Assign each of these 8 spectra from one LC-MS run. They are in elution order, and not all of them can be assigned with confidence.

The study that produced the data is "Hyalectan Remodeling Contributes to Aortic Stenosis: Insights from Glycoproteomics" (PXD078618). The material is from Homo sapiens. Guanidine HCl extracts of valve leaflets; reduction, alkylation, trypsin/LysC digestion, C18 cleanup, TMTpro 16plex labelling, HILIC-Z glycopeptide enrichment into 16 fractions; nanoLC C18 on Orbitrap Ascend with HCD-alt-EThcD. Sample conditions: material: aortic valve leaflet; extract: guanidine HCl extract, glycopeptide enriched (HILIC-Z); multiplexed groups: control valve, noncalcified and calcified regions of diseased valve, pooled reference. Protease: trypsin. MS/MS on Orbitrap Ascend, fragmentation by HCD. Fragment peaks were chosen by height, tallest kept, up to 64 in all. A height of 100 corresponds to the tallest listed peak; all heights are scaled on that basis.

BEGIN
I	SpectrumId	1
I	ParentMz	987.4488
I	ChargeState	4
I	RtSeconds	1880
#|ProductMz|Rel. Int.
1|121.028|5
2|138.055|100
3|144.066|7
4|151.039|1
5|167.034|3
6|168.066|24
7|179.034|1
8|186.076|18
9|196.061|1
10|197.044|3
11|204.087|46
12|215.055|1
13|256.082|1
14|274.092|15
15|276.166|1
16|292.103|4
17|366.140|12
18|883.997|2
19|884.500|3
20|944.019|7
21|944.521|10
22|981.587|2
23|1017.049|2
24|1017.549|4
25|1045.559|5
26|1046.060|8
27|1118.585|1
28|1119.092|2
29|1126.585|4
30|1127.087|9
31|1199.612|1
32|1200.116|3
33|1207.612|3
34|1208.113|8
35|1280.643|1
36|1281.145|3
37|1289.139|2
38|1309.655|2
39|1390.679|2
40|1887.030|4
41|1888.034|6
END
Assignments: 276.166 [y2 +TR]; 981.587 [b3 +[TMTpro]-K[TMTpro]ED]; 138.055 [HexNAc fragment oxonium]; 144.066 [HexNAc fragment oxonium]; 168.066 [HexNAc-2H2O oxonium]; 186.076 [HexNAc-H2O oxonium]; 204.087 [HexNAc oxonium]; 274.092 [NeuAc-H2O oxonium]; 292.103 [NeuAc oxonium]; 366.140 [HexHexNAc oxonium]; 944.019 [Y1++]; 1017.049 [Y1+Fuc++]; 1045.559 [Y2++]; 1118.585 [Y2+Fuc++]; 1126.585 [Y3++]; 1207.612 [Y4++]; 1887.030 [Y1]; 944.521 [Y1++ isotope]; 1017.549 [Y1+Fuc++ isotope]; 1046.060 [Y2++ isotope]; 1119.092 [Y2+Fuc++ isotope]; 1127.087 [Y3++ isotope]; 1208.113 [Y4++ isotope]; 1888.034 [Y1 isotope]
Peptide: [TMTpro]-K[TMTpro]EDALN[Glycan:HexNAc5Hex5Fuc1NeuAc1]ETR
Certainty: 90%
Close rivals: none found
Molecular formula: C146[13C]14H266N22[15N]4O86 | Cleavages seen: 2 of 8 | Species: Homo sapiens

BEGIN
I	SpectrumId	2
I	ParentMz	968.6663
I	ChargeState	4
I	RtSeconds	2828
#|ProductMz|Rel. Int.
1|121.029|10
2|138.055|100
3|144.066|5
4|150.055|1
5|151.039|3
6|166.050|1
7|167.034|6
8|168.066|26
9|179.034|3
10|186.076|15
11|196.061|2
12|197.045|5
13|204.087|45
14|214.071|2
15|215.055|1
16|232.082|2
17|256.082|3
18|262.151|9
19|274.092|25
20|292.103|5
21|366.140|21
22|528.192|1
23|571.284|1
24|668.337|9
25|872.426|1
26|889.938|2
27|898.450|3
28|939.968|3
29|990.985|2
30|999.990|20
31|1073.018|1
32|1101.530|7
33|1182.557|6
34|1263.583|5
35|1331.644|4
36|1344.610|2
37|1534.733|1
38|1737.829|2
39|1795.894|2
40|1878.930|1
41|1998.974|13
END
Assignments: 262.151 [y2 +SR]; 571.284 [y5 +PPD]; 668.337 [y6 +P]; 872.426 [y8 +GF]; 1101.530 [y10 +QT]; 1344.610 [y12 +EN]; 138.055 [HexNAc fragment oxonium]; 144.066 [HexNAc fragment oxonium]; 168.066 [HexNAc-2H2O oxonium]; 186.076 [HexNAc-H2O oxonium]; 204.087 [HexNAc oxonium]; 274.092 [NeuAc-H2O oxonium]; 292.103 [NeuAc oxonium]; 366.140 [HexHexNAc oxonium]; 528.192 [Hex2HexNAc oxonium]; 898.450 [Y0++]; 999.990 [Y1++]; 1182.557 [Y3++]; 1263.583 [Y4++]; 1795.894 [Y0]; 1998.974 [Y1]
Peptide: [TMTpro]-FENQTGFPPPDSR with an N-glycan of about 2076 Da, composition not settled
Certainty: 90%
Close rivals: none found

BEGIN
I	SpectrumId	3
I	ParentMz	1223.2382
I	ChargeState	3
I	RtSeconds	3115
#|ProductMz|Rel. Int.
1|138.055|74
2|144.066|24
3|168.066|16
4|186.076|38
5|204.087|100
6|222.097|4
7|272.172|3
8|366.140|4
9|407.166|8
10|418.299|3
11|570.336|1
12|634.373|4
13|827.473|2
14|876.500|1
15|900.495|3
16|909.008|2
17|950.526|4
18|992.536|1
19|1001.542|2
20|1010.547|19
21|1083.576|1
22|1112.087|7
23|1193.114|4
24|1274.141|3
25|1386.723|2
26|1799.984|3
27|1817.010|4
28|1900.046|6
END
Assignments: 272.172 [y2 +PR]; 570.336 [y5 +ANI]; 827.473 [y8 +GSL]; 418.299 [b1 +[TMTpro]-I]; 634.373 [b3 +TD]; 876.500 [b5 +IE]; 138.055 [HexNAc fragment oxonium]; 144.066 [HexNAc fragment oxonium]; 168.066 [HexNAc-2H2O oxonium]; 186.076 [HexNAc-H2O oxonium]; 204.087 [HexNAc oxonium]; 366.140 [HexHexNAc oxonium]; 909.008 [Y0++]; 1010.547 [Y1++]; 1083.576 [Y1+Fuc++]; 1112.087 [Y2++]; 1193.114 [Y3++]; 1274.141 [Y4++]; 1817.010 [Y0]
Peptide: [TMTpro]-ITDIEN[Glycan:HexNAc6Hex3Fuc1]GSLANIPR
Certainty: 90%
Close rivals: none found
Molecular formula: C144[13C]7H252N26[15N]2O75 | Cleavages seen: 6 of 13 | Species: Homo sapiens

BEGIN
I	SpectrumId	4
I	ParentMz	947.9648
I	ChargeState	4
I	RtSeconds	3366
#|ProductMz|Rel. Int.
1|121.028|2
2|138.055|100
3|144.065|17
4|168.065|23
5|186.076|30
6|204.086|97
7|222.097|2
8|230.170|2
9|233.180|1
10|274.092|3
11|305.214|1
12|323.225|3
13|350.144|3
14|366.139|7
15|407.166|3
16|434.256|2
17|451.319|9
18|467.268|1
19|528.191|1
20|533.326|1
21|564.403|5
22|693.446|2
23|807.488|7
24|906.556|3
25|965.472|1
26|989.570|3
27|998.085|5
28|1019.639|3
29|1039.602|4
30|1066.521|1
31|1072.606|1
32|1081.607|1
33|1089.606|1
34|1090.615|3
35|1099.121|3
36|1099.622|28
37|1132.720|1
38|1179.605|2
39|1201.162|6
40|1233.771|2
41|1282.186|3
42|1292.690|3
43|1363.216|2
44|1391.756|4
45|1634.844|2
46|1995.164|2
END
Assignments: 451.319 [y1 +K[TMTpro]]; 564.403 [y2 +L]; 693.446 [y3 +E]; 807.488 [y4 +N]; 906.556 [y5 +V]; 1019.639 [y6 +L]; 1132.720 [y7 +L]; 1233.771 [y8 +T]; 434.256 [b1 +[TMTpro]-E]; 533.326 [b2 +V]; 1089.606 [b7]; 138.055 [HexNAc fragment oxonium]; 144.065 [HexNAc fragment oxonium]; 168.065 [HexNAc-2H2O oxonium]; 186.076 [HexNAc-H2O oxonium]; 204.086 [HexNAc oxonium]; 366.139 [HexHexNAc oxonium]; 528.191 [Hex2HexNAc oxonium]; 998.085 [Y0++]; 1099.622 [Y1++]; 1201.162 [Y2++]; 1282.186 [Y3++]; 1363.216 [Y4++]; 1995.164 [Y0]; 305.214 [cleaved tag]
Peptide: [TMTpro]-EVNDTLLVNELK[TMTpro], glycosylated (about 1794 Da of glycan, composition uncertain)
Certainty: 90%
Close rivals: none found

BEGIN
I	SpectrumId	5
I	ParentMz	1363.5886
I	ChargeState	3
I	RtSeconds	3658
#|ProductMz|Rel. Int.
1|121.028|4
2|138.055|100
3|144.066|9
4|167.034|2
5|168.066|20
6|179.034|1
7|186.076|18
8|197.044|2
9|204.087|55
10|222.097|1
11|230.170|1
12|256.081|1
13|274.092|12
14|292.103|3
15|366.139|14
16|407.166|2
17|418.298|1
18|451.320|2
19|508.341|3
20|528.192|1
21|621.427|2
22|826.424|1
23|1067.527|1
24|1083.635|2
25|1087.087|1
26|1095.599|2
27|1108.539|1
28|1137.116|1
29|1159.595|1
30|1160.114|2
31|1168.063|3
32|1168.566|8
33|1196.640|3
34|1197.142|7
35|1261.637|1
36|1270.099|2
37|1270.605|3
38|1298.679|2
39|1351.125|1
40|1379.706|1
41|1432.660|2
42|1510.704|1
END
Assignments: -
Peptide: no reliable match

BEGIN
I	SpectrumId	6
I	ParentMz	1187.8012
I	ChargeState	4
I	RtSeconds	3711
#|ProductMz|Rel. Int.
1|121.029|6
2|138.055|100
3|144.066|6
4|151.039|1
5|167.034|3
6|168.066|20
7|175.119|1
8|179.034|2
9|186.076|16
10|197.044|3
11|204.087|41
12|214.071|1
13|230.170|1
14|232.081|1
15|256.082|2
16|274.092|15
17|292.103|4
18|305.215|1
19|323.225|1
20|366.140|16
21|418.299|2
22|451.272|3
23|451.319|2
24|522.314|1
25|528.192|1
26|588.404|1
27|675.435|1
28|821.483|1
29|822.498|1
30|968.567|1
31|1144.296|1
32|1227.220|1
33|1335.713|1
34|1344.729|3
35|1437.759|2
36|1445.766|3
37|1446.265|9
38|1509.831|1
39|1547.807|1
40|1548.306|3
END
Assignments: -
Peptide: no confident match

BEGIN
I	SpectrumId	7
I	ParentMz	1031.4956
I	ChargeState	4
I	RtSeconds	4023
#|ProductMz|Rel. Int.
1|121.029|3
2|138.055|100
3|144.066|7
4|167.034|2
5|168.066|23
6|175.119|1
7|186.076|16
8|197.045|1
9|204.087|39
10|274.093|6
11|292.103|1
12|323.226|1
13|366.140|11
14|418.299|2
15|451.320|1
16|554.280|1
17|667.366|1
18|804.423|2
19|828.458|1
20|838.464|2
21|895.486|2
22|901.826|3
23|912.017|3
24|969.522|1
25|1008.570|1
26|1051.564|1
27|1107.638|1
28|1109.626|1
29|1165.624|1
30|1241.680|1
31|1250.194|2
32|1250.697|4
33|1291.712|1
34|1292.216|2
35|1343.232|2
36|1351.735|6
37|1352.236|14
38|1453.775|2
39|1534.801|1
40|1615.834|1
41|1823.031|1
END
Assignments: 175.119 [y1 +R]; 554.280 [y4 +QHN]; 667.366 [y5 +L]; 804.423 [y6 +H]; 1165.624 [y9 +TFI]; 969.522 [y16++]; 418.299 [b1 +[TMTpro]-L]; 838.464 [b5]; 895.486 [b6 +G]; 1008.570 [b7 +L]; 1107.638 [b8 +V]; 138.055 [HexNAc fragment oxonium]; 144.066 [HexNAc fragment oxonium]; 168.066 [HexNAc-2H2O oxonium]; 186.076 [HexNAc-H2O oxonium]; 204.087 [HexNAc oxonium]; 366.140 [HexHexNAc oxonium]; 1250.194 [Y0++]; 1351.735 [Y1++]; 1250.697 [Y0++ isotope]; 1352.236 [Y1++ isotope]
Peptide: [TMTpro]-LGSFEGLVNLTFIHLQHNR with an N-glycan of about 1623 Da, composition not settled, taking the precursor as the M+1 isotope peak
Certainty: 90%
Close rivals: none found

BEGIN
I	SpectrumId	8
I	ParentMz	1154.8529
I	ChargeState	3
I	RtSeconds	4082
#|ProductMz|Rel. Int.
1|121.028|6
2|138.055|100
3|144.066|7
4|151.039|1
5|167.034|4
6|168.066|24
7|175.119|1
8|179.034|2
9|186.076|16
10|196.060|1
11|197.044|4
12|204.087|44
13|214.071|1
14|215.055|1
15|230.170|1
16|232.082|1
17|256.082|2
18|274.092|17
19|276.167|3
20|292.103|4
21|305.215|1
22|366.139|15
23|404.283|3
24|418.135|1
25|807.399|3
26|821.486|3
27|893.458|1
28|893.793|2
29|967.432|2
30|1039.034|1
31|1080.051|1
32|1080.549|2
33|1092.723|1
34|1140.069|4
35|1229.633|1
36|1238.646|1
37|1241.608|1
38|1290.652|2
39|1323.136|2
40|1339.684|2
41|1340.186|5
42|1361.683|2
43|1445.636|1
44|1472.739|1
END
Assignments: 175.119 [y1 +R]; 276.167 [y2 +T]; 404.283 [b1 +[TMTpro]-V]; 807.399 [b4 +C[Carbamidomethyl]QD]; 967.432 [b5 +C[Carbamidomethyl]]; 1290.652 [b8 +PLL]; 1361.683 [b9 +A]; 138.055 [HexNAc fragment oxonium]; 144.066 [HexNAc fragment oxonium]; 168.066 [HexNAc-2H2O oxonium]; 186.076 [HexNAc-H2O oxonium]; 204.087 [HexNAc oxonium]; 274.092 [NeuAc-H2O oxonium]; 292.103 [NeuAc oxonium]; 366.139 [HexHexNAc oxonium]; 1140.069 [Y1++]; 1241.608 [Y2++]; 305.215 [cleaved tag]
Peptide: [TMTpro]-VC[Carbamidomethyl]QDC[Carbamidomethyl]PLLAPLN[Glycan:HexNAc3Hex3NeuAc1]DTR
Certainty: 90%
Close rivals: none found
Molecular formula: C134[13C]7H233N27[15N]2O66S2 | Cleavages seen: 7 of 14 | Species: Homo sapiens